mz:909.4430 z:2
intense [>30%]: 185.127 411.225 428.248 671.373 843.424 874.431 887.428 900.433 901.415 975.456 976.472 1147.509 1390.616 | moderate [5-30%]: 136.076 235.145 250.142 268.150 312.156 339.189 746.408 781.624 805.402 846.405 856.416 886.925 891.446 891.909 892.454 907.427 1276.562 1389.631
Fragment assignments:
mz,ion
843.42,b7
1390.62,b12
185.13,y1
428.25,y4
975.46,y9
900.43,p-H2O++
411.23,y4-NH3
671.37,b5
1147.51,y11
136.08,imm Y
1276.56,y12
1389.63,y13
846.41,y8
235.15,a2
Sequences that fit: {"VYR(+10)IEGDETSTEAATR(+10)": "strong"}
PTMs: a heavy SILAC label on R3 and a heavy SILAC label on R16
Formula: C62[13C]12H120N14[15N]8O30
Calculated mass: 1816.8706 Da
Explained intensity: 60%
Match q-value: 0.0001
Taxon: Homo sapiens
Observed mass: 1816.871 Da
Order taken from the database: V1-R3, G6-D7, T9-E12, A13-T15

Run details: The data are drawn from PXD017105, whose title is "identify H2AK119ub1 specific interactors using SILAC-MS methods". The biological material was derived from Homo sapiens. Recorded for this sample: strain: HEK293T; material: nuclear extract pull-down; extract: mononucleosome pull-down, in-gel digest; bait: H2AK119ub1 mononucleosome and unmodified H2A mononucleosome mixed. Digestion of the proteins employed trypsin. The instrument in this experiment was Q Exactive; ions were fragmented by HCD.